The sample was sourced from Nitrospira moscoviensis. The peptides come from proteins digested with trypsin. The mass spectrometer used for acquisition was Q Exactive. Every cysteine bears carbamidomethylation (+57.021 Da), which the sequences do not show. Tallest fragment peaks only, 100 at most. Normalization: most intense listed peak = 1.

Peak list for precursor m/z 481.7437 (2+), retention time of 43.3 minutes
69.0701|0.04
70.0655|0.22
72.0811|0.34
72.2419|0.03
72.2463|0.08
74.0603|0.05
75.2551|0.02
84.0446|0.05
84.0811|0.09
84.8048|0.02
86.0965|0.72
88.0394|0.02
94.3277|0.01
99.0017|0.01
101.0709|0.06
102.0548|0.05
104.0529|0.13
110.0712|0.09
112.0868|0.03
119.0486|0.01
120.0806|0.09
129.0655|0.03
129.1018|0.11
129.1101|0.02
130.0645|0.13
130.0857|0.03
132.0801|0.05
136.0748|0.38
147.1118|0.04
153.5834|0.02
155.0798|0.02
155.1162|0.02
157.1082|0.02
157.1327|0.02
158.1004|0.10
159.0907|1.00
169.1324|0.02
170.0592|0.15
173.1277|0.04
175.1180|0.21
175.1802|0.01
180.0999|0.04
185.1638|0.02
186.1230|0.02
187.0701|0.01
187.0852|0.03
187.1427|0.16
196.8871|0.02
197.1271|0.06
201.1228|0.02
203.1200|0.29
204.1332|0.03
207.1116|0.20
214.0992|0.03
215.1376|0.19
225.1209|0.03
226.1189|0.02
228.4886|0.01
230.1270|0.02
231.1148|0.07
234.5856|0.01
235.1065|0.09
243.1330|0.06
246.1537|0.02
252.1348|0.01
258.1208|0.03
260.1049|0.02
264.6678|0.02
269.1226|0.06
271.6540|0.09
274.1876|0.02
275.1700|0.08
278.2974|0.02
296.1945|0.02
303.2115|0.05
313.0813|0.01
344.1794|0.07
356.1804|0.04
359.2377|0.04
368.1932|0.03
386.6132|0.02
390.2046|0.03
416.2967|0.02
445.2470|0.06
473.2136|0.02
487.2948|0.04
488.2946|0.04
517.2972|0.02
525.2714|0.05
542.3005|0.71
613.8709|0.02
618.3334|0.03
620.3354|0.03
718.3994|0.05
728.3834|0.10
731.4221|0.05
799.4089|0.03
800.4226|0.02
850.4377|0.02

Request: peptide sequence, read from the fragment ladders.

The precursor has m/z 481.7437 and charge 2+, which gives a neutral mass of 961.473 Da.

Series: y; read from: C-terminus; start: water plus a proton (19.018):
y1 175.1180: +156.1002 = R
y2 274.1876: +99.0696 = V
y4 445.2470: +171.0594 = possibly G + N (order not shown)
y5 542.3005: +97.0535 = P
y6 728.3834: +186.0829 = W
y7 799.4089: +71.0255 = A
From the last y ion to the whole peptide (MH+): 163.07 = Y

Putting the steps together: YAWP[gap 171.0594]VR. This is not a full sequence.

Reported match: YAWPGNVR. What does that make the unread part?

171.0594 = GN (calculated 171.064)
The whole peptide comes to 961.477 Da, against 961.473 measured.

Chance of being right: 0.99
Matched peaks:
m/z 159.0907: imm W
m/z 542.3005: y5
m/z 136.0748: imm Y
m/z 72.0811: imm V
m/z 70.0655: imm P
m/z 175.1180: y1
m/z 207.1116: a2
m/z 728.3834: y6
m/z 235.1065: b2
m/z 271.6540: y5^2+
m/z 445.2470: y4
m/z 269.1226: int PGN
m/z 525.2714: y5-NH3
m/z 356.1804: y6-NH3^2+
m/z 799.4089: y7
m/z 368.1932: int PGNV
m/z 112.0868: imm R-NH3
m/z 258.1208: int AW
m/z 230.1270: int AW-CO
m/z 274.1876: y2
m/z 157.1082: y1-H2O
m/z 155.0798: int PG